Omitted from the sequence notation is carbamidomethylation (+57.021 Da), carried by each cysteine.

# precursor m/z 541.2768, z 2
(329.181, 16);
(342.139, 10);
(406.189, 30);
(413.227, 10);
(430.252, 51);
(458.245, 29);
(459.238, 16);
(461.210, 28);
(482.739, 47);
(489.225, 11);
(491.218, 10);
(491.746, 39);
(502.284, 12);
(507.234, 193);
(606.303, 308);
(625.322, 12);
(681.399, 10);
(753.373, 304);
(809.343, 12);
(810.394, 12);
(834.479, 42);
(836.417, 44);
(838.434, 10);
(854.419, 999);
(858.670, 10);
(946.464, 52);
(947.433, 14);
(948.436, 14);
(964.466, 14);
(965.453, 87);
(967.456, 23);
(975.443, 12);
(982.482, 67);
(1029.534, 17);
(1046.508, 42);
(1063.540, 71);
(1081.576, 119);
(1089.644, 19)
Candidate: VQTFVTACR [near certain, 99%]
Modified residues: only the fixed ones | Calculated monoisotopic mass: 1080.5386 Da | Precursor mass error: +0.4 ppm | Explained intensity: 78% | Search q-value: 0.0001 | Measured neutral mass: 1080.539 Da
Fragment assignments:
(329.181, 16) "b3";
(342.139, 10) "?";
(406.189, 30) "y3";
(413.227, 10) "?";
(430.252, 51) "?";
(458.245, 29) "b4-H2O";
(459.238, 16) "?";
(461.210, 28) "?";
(482.739, 47) "y8-H2O^2";
(489.225, 11) "y4-H2O";
(491.218, 10) "?";
(491.746, 39) "y8^2";
(502.284, 12) "?";
(507.234, 193) "y4";
(606.303, 308) "y5";
(625.322, 12) "?";
(681.399, 10) "?";
(753.373, 304) "y6";
(809.343, 12) "?";
(810.394, 12) "?";
(834.479, 42) "?";
(836.417, 44) "y7-H2O";
(838.434, 10) "?";
(854.419, 999) "y7";
(858.670, 10) "?";
(946.464, 52) "?";
(947.433, 14) "?";
(948.436, 14) "?";
(964.466, 14) "y8-H2O";
(965.453, 87) "y8-NH3";
(967.456, 23) "?";
(975.443, 12) "?";
(982.482, 67) "y8";
(1029.534, 17) "?";
(1046.508, 42) "?";
(1063.540, 71) "?";
(1081.576, 119) "?";
(1089.644, 19) "?"

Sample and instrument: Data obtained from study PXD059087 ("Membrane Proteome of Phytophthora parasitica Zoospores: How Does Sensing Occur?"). The specimen is from Phytophthora nicotianae. Sample conditions: material: zoospore flagella membrane fraction; time: zoospore stage; medium: V8 liquid medium, then 2% water agar for 7 days, zoospores released in water; extract: membrane-enriched (Mem-PER), SDS-PAGE gel band in-gel tryptic digest. enzyme=trypsin. The mass spectrometer was timsTOF Pro.